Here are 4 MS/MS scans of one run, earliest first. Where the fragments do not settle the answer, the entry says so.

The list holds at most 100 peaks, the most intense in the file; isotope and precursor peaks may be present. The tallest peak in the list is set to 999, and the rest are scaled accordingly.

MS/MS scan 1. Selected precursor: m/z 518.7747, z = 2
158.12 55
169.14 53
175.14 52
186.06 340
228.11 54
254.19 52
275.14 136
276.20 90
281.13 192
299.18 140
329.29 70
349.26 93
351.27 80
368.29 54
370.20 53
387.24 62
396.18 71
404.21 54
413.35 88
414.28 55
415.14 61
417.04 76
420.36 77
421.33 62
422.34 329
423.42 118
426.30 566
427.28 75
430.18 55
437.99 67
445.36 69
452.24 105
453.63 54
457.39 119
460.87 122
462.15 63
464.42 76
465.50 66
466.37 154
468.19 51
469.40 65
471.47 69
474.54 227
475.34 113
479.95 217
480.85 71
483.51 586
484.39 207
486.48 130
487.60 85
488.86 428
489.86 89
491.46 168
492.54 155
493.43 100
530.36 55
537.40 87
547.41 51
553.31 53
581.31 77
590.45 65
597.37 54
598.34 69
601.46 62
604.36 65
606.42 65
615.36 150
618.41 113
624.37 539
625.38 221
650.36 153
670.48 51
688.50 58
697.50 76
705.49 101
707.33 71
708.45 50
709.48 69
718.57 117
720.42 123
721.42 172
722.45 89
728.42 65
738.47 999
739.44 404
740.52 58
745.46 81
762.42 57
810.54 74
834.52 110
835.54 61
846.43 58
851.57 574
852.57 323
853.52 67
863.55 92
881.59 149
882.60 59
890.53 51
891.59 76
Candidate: ANLNSDFKK (prob. 0.99)
Bonds covered: 8 of 8; Organism: Mesomycoplasma hyopneumoniae; Residues whose order the peaks leave open: none
Marked peaks: 275.14 is y2 | 422.34 is y3 | 537.40 is y4 | 624.37 is y5 | 738.47 is y6 | 851.57 is y7 | 426.30 is y7(2+) | 483.51 is y8(2+) | 186.06 is b2 | 299.18 is b3 | 413.35 is b4 | 615.36 is b6 | 762.42 is b7 | 890.53 is b8 | 606.42 is y5-18 | 720.42 is y6-18 | 721.42 is y6-17 | 834.52 is y7-17 | 169.14 is b2-17 | 281.13 is b3-18 | 396.18 is b4-17 | 597.37 is b6-18 | 598.34 is b6-17 | 745.46 is b7-17 | 158.12 is a2 | 423.42 is y3+i | 625.38 is y5+i | 722.45 is y6-17+i | 739.44 is y6+i | 835.54 is y7-17+i | 852.57 is y7+i

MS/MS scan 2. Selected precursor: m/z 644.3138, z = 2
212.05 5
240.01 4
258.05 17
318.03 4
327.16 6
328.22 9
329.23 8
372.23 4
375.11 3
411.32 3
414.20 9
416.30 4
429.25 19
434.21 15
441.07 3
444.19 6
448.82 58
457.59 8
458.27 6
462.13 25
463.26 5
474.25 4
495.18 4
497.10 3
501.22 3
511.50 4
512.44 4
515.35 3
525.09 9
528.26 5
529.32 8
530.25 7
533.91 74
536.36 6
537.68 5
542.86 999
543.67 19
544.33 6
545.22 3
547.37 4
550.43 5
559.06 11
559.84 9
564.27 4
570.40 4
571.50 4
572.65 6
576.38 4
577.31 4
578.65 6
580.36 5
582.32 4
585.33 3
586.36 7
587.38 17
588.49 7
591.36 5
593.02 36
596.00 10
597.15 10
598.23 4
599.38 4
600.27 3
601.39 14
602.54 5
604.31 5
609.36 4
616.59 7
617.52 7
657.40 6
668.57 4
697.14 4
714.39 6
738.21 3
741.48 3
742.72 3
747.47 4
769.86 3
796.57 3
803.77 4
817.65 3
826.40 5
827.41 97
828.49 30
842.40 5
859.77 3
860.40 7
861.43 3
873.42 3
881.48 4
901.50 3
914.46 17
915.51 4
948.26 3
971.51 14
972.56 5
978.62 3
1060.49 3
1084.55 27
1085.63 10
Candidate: no confident match

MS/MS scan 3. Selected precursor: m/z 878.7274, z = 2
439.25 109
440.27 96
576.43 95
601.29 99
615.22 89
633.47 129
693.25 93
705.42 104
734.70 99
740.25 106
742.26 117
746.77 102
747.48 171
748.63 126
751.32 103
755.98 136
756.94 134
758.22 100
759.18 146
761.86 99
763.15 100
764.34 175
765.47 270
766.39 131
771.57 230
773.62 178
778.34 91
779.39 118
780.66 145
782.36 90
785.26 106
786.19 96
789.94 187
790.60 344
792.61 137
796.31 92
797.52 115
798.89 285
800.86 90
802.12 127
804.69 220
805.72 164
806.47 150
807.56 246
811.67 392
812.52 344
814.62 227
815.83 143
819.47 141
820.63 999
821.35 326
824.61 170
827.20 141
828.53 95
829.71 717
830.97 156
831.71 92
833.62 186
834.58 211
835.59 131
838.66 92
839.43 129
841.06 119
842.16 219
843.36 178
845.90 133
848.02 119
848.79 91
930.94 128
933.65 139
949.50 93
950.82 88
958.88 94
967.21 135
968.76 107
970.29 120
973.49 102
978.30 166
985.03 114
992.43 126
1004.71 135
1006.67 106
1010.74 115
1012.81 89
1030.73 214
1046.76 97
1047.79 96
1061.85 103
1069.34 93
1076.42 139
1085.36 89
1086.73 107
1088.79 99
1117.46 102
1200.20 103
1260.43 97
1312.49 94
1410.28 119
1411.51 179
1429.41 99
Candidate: no peptide assigned

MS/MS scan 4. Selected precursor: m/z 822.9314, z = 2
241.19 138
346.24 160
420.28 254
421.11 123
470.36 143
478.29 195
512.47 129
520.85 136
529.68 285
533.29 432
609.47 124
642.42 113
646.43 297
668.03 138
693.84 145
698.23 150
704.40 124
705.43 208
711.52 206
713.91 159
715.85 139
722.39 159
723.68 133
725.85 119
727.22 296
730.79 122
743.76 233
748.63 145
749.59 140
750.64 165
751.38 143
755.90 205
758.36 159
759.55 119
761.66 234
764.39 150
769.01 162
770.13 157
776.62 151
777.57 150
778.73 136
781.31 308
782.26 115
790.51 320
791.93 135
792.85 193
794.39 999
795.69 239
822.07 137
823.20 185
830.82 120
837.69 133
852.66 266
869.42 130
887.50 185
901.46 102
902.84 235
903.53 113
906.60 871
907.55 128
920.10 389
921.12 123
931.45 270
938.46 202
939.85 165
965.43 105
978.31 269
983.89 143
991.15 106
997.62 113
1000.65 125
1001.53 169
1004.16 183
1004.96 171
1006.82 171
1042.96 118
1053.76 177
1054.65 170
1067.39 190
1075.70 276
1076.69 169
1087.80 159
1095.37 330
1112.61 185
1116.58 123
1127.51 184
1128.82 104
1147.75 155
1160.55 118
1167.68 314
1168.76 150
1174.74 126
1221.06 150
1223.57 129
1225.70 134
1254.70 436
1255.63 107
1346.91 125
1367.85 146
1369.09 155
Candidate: YNLSNFFILISDAK (prob. 0.90)
Bonds covered: 8 of 13; Organism: Mesomycoplasma hyopneumoniae; Residues whose order the peaks leave open: Y1-N2, F7-I8, S11-K14
Marked peaks: 420.28 is y4 | 533.29 is y5 | 646.43 is y6 | 906.60 is y8 | 1053.76 is y9 | 1167.68 is y10 | 1254.70 is y11 | 1367.85 is y12 | 478.29 is b4 | 1112.61 is b9 | 1225.70 is b10 | 722.39 is b6-17 | 869.42 is b7-17 | 907.55 is y8+i | 1168.76 is y10+i | 1255.63 is y11+i

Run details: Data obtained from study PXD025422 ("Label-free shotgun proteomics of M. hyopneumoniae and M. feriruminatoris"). The study covers Mesomycoplasma hyopneumoniae 232 and Mycoplasma feriruminatoris. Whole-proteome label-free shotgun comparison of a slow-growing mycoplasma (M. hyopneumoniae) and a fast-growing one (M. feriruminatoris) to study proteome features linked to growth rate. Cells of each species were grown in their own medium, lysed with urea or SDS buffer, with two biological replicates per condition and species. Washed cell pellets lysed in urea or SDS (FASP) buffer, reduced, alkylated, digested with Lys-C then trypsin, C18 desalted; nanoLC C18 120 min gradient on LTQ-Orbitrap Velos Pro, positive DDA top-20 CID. Sample details: strain: 232; material: cells; medium: Hayflick medium without glucose with 0.5% sodium pyruvate; time: 48 h growth. The enzyme used for digestion was trypsin. Run on LTQ Orbitrap Velos, fragmented with CID. Low-resolution MS/MS; allow 0.5 m/z on fragment masses.